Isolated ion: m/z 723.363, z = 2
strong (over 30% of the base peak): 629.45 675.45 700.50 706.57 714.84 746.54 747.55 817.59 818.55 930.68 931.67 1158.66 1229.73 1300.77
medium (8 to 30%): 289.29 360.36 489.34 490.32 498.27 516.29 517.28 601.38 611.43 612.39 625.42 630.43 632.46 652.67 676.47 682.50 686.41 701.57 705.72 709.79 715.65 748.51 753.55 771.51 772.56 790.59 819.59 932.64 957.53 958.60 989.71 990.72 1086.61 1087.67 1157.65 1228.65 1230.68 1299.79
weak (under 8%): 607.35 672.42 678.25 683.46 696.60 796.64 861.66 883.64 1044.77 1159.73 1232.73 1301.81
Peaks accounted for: y3 at 289.29 | y4 at 360.36 | y5 at 489.34 | y6 at 675.45 | y7 at 746.54 | y8 at 817.59 | y9 at 930.68 | b5 at 516.29 | b6 at 629.45 | b7 at 700.50 | b8 at 771.51 | b9 at 957.53 | b10 at 1086.61 | b11 at 1157.65 | b12 at 1228.65 | b13 at 1299.79 | b5-H2O at 498.27 | b6-H2O at 611.43 | b7-H2O at 682.50 | b8-H2O at 753.55 | a6 at 601.38 | a7 at 672.42 | parent-H2O(2+) at 714.84 | y5+i at 490.32 | b8+i at 772.56
Likeliest peptide: AEDSLLAAE(cam)EAAAK
Confidence: probable, 90%
Alternative assignments: -
Mods: carbamidomethylation on E9 | Intensity explained: 48% | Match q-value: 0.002 | From protein: Isoform 6 of Tropomyosin alpha-1 chain (TPM1, P09493-6) | Protein's organism: Homo sapiens | Measured neutral mass: 1444.711 Da | Order not fixed by the main ion series: A1-L5

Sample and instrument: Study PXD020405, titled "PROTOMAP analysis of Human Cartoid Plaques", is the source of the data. The biological material was derived from Homo sapiens. The sample: material: carotid atherosclerotic plaque tissue; clinical group: carotid atherosclerosis; method: SDS-PAGE in-gel tryptic digest, label-free LC-MS/MS; fraction: gel band 14. Proteins were proteolysed with trypsin. These are CID spectra. Fragment masses are of low resolution, good to about 0.5 m/z.